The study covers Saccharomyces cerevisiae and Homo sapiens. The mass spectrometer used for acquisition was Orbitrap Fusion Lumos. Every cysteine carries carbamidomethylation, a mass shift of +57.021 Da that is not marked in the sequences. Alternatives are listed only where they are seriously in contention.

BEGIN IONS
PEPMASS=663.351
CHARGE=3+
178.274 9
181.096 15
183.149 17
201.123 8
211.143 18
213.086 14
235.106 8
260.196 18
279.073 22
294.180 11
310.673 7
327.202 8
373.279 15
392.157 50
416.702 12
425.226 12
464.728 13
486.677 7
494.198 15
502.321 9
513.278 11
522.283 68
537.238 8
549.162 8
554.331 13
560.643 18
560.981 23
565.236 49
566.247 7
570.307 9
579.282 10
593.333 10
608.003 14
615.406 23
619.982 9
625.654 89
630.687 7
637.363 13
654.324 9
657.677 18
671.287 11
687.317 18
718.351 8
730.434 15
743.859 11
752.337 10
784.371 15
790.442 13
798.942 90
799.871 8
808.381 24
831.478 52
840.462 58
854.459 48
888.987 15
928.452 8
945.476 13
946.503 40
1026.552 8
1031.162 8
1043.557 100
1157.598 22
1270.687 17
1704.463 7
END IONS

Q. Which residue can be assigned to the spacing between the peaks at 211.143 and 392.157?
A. Gap: 181.014 | Match: threonine (T) with phosphorylation | Residue mass: 181.014

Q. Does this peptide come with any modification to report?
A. Yes, it has phosphorylation on T3.

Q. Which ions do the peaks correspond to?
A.
- 183.149: a2
- 211.143: b2
- 213.086: internal PD
- 260.196: y2
- 279.073: internal PT(ph)
- 294.180: b3-H3PO4
- 327.202: internal PTK
- 373.279: y3
- 392.157: b3
- 464.728: b8-NH3(2+)
- 502.321: y4
- 513.278: y9-H2O(2+)
- 522.283: y9(2+)
- 554.331: internal PTKLN
- 579.282: b10(2+)
- 615.406: y5
- 625.654: y16(3+)
- 630.687: precursor-H3PO4(3+)
- 657.677: precursor-NH3(3+)
- 671.287: internal PDTDLE
- 687.317: b12(2+)
- 718.351: b6
- 730.434: y6
- 743.859: b13(2+)
- 798.942: y14(2+)
- 799.871: b14-NH3(2+)
- 808.381: b14(2+)
- 831.478: y7
- 840.462: y15-H3PO4(2+)
- 888.987: y16-H3PO4(2+)
- 928.452: b8-NH3
- 945.476: b8
- 946.503: y8
- 1043.557: y9
- 1270.687: y11

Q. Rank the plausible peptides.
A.
- LPT(ph)PTKLNPDTDLELIK - very high, 99%